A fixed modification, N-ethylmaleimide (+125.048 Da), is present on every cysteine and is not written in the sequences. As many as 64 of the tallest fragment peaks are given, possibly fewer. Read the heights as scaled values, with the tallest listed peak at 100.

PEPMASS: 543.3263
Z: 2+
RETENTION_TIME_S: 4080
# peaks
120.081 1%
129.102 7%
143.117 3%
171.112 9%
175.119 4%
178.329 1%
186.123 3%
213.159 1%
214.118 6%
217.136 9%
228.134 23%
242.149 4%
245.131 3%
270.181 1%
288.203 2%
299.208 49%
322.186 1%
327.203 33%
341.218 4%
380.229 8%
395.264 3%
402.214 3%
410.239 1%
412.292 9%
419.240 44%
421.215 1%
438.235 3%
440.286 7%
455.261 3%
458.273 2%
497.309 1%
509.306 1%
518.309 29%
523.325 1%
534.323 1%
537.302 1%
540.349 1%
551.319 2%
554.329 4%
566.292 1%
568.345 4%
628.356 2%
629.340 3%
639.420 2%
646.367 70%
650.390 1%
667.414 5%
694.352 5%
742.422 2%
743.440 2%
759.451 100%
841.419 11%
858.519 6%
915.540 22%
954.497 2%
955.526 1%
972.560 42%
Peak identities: 175.119: y1, 322.186: y2, 419.240: y3, 518.309: y4, 646.367: y5, 759.451: y6, 380.229: y6(2+), 858.519: y7, 915.540: y8, 458.273: y8(2+), 972.560: y9, 171.112: b2, 228.134: b3, 327.203: b4, 440.286: b5, 568.345: b6, 667.414: b7, 402.214: y3-17, 629.340: y5-17, 742.422: y6-17, 551.319: b6-17, 650.390: b7-17, 143.117: a2, 299.208: a4, 412.292: a5, 540.349: a6, 639.420: a7, 534.323: parent-18(2+), 213.159: int VI, 214.118: int GGV, 242.149: int IQ, 270.181: int GVI, 341.218: int VIQ, 120.081: immonium F
Match: LGGVIQVPFR
Confidence: secure, 99%
PTMs: none
Formula: C51H84N14O12
Mass error: -1.2 ppm
Explained intensity: 88%
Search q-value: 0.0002
Precursor neutral mass: 1084.638 Da
Stretches of unproven order: none

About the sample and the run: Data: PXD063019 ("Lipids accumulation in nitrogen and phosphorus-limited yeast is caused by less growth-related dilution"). The study covers Yarrowia lipolytica and Rhodotorula toruloides. Protease: trypsin. Fragmentation: HCD.